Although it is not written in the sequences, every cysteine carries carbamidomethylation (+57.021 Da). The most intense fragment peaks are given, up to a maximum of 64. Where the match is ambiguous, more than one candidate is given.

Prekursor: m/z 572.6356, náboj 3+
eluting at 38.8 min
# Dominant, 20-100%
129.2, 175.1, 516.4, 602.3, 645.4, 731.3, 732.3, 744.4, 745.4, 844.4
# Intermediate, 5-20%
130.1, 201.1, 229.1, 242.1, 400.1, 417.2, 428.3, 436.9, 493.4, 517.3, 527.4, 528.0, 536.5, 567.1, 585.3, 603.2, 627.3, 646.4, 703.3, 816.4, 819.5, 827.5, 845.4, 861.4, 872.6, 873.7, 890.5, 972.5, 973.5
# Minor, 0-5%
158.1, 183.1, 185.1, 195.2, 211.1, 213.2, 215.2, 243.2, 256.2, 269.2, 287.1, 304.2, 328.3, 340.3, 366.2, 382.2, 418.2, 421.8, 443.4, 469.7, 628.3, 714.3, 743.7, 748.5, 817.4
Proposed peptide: NDRTDEIKVEVLER
Chance of being right: 99%
Molecular formula: C71H122N22O27; Theoretical neutral mass: 1714.8850 Da; Error: -0.0 ppm; Share of listed intensity explained: 71%; Backbone bonds with an ion: 9 of 13; Source protein: Polyribonucleotide nucleotidyltransferase (pnp, A0QVQ5); Protein positions: 300-313; Residues whose order the peaks leave open: N1-D5
Fragment assignments:
- b6, 731.3
- y6, 744.4
- y5, 645.4
- b7, 844.4
- y4, 516.4
- b5, 602.3
- y1, 175.1
- y6 iso1, 745.4
- b6 iso1, 732.3
- y7²⁺, 436.9
- y7, 872.6
- y5 iso1, 646.4
- b9-H2O²⁺, 527.4
- y3, 417.2
- b9²⁺, 536.5
- b7 iso1, 845.4
- a7, 816.4
- b8, 972.5
- a6, 703.3
- b5 iso1, 603.2
- y5-H2O, 627.3
- y7 iso1, 873.7
- y8²⁺, 493.4
- y4 iso1, 517.3
- b8 iso1, 973.5
- b5-NH3, 585.3
- y2, 304.2
- y2-NH3, 287.1
- b6-NH3, 714.3
- b2-NH3, 213.2
- y3 iso1, 418.2

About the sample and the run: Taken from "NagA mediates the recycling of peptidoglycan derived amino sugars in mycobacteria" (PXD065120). The sample under study is from Mycolicibacterium smegmatis. Cells grown in 7H9 to OD600 0.8, lysed by lysozyme, bead-beating and sonication; proteins run briefly on SDS-PAGE, in-gel trypsin digestion; nanoLC on Orbitrap Fusion, HCD, label-free. Recorded for this sample: material: whole cells; medium: Middlebrook 7H9; time: mid-exponential phase (OD600 0.8); genotype: wild type. The digest was prepared with trypsin. The peptides were measured on Orbitrap Fusion. Fragments were measured at unit resolution, so match them within 0.5 m/z.